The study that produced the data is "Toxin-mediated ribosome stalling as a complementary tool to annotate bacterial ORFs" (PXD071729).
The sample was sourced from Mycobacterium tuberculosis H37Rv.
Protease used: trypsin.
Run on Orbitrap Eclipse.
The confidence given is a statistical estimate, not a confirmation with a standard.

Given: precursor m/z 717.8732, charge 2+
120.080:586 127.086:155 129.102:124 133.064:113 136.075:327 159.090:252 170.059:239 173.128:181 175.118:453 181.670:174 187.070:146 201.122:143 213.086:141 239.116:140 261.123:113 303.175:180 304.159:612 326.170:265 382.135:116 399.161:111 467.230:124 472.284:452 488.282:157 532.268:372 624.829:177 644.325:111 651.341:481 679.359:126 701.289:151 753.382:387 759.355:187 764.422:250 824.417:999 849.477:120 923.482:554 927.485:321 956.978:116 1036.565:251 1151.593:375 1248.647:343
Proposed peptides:
1. WPDLVASFTAATR [99%]
PTMs: none; Monoisotopic mass: 1433.7303 Da; Matched intensity: 46%; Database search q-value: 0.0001; Protein match: Conserved protein (Rv1117, O06569); Neutral mass: 1433.732 Da; Residues the ladder does not order: S7-T12
Ions assigned: {"120.080": "immonium F", "159.090": "immonium W", "175.118": "y1", "213.086": "internal PD", "326.170": "internal PDL", "399.161": "b3", "624.829": "y12(2+)", "753.382": "y7", "824.417": "y8", "923.482": "y9", "1036.565": "y10", "1151.593": "y11", "1248.647": "y12"}